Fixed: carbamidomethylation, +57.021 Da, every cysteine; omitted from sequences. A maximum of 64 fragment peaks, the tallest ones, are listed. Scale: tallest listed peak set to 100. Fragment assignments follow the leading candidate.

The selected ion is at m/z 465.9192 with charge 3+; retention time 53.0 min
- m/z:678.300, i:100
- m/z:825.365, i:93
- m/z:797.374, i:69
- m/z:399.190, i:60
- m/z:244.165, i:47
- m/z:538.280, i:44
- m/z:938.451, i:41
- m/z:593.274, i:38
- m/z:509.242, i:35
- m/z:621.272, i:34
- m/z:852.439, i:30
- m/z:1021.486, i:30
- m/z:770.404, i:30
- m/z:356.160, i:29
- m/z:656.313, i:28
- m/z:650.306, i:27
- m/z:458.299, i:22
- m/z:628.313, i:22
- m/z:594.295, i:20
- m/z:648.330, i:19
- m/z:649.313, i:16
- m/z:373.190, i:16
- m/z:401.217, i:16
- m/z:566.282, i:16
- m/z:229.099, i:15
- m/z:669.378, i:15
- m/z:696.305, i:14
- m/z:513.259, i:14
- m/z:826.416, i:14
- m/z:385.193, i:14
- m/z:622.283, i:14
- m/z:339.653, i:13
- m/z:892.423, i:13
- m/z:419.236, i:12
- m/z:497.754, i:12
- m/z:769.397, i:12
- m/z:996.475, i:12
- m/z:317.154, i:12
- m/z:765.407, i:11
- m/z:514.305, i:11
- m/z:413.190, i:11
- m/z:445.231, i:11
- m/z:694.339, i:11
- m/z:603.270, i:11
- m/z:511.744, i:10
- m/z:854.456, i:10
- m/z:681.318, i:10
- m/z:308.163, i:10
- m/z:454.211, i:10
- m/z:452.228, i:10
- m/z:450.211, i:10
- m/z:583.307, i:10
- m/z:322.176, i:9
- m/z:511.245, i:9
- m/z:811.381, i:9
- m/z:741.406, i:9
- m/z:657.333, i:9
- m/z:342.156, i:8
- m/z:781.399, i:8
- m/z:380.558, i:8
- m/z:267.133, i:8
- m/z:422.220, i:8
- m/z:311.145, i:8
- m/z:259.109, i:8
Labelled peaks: -
Assignment: not identified
Measured neutral mass: 1394.736 Da

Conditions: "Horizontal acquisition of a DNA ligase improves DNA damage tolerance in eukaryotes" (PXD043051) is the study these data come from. Organism: Adineta vaga. Recorded for this sample: material: whole animal soluble protein extract. The protease here was trypsin. The peptides were measured on timsTOF Pro.